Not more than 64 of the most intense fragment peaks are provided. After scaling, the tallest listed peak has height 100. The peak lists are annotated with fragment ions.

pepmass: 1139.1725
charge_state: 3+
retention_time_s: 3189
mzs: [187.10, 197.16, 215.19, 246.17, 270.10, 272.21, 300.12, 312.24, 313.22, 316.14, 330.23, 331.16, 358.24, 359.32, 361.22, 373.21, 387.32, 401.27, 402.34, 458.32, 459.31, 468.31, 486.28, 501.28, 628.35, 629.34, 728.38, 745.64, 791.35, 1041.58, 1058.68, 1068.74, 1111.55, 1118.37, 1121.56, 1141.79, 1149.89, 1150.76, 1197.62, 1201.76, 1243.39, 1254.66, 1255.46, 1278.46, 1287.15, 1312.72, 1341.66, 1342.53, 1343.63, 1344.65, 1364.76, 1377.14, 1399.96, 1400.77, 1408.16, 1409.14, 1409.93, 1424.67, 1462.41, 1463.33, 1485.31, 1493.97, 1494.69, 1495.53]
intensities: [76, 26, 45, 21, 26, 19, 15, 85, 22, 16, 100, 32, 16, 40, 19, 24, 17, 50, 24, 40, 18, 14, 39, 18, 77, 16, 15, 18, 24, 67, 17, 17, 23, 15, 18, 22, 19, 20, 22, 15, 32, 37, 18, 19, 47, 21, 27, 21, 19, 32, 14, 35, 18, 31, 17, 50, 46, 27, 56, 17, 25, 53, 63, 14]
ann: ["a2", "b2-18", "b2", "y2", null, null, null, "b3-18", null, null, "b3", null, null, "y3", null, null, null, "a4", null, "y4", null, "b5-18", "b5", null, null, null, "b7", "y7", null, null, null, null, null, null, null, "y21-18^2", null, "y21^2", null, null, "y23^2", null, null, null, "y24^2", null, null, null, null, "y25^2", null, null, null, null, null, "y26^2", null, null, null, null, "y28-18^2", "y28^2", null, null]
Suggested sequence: LTDVGIEDSGEYM(+15.99)CEAQNEAGSDHCSSIVIVK (prob. 90%)
Mods: oxidation on M13; Chemical formula: C140H223N37O56S3; Calculated mass: 3414.4902 Da; Mass error: +1.6 ppm; Bond coverage: 13 of 31; Observed mass: 3414.496 Da; Residues the ladder does not order: L1-T2, G10-E11, Y12-C25, S26-I28, V31-K32

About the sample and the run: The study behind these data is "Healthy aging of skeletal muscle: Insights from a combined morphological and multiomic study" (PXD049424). The biological source of the sample is Homo sapiens. The sample: material: skeletal muscle biopsy; clinical group: healthy (no neuromuscular disorder); extract: whole tissue protein lysate, tryptic digest. Digestion: trypsin. The spectra come from Orbitrap Fusion Lumos, and fragmentation was by HCD. Fragment m/z values are accurate only to about 0.5.